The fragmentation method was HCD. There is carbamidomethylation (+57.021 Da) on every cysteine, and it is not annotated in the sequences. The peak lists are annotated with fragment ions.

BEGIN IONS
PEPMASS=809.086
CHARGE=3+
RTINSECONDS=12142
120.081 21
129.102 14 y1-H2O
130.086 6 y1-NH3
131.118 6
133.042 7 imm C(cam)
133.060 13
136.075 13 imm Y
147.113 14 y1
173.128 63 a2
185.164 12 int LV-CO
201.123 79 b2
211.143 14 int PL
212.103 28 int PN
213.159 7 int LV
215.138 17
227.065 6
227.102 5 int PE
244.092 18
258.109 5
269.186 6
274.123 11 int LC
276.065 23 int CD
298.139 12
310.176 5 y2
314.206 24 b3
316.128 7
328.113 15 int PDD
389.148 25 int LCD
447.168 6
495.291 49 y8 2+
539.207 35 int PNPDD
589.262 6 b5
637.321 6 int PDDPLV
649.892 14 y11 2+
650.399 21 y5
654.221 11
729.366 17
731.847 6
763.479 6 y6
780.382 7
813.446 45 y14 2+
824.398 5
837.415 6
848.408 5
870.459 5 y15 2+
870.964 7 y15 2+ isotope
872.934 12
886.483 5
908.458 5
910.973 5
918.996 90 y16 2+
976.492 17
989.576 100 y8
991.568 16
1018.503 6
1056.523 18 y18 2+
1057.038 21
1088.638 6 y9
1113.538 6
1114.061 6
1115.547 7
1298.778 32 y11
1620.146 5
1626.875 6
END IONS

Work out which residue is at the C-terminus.
Lysine, written K.

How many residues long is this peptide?
Peptide length = 21 residues.

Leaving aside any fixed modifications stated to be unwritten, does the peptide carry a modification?
None to report.

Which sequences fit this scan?
SLLCDPNPDDPLVPEIARIYK (almost certain)

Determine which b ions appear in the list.
b2, b3 and b5.

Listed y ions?
y1, y2, y5, y6, y8, y9, y11, y14, y15, y16 and y18.